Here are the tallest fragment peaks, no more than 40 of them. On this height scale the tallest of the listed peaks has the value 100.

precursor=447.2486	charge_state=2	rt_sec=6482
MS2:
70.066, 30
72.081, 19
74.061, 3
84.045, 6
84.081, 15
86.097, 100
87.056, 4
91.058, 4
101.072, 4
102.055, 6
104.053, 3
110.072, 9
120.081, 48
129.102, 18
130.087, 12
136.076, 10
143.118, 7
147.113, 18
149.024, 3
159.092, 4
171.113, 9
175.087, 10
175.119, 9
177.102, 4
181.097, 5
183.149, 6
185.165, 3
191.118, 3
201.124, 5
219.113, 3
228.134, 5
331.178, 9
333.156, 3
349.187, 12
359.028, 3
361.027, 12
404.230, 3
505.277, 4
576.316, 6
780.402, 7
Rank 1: LGFAGVW[+15.9949]K
Assignment confidence: 90%
Modified residues: oxidation on W7 | Chemical formula: C44H64N10O10 | Mass error: +2.2 ppm | Explained intensity: 68% | Cleavages seen: 6 of 7 | Observed mass: 892.483 Da | Order taken from the database: G5-V6
Labelled peaks: 147.113 -> y1; 349.187 -> y2; 505.277 -> y4; 576.316 -> y5; 780.402 -> y7; 171.113 -> b2; 129.102 -> y1-18; 130.087 -> y1-17; 331.178 -> y2-18; 143.118 -> a2; 191.118 -> int(FA-28); 219.113 -> int(FA); 228.134 -> int(AGV); 333.156 -> int(GFAG); 72.081 -> imm(V); 84.081 -> imm(K-17); 86.097 -> imm(L/I); 120.081 -> imm(F); 159.092 -> imm(W)

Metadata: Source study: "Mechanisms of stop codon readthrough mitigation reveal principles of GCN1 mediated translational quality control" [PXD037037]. The study's record names Caenorhabditis elegans and Homo sapiens. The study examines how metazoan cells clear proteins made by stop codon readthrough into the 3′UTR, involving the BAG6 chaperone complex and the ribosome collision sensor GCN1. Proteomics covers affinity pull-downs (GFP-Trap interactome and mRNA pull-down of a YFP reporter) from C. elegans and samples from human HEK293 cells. Peptides were produced with trypsin as the protease. The fragmentation method was HCD, and the measurements were made on Q Exactive HF.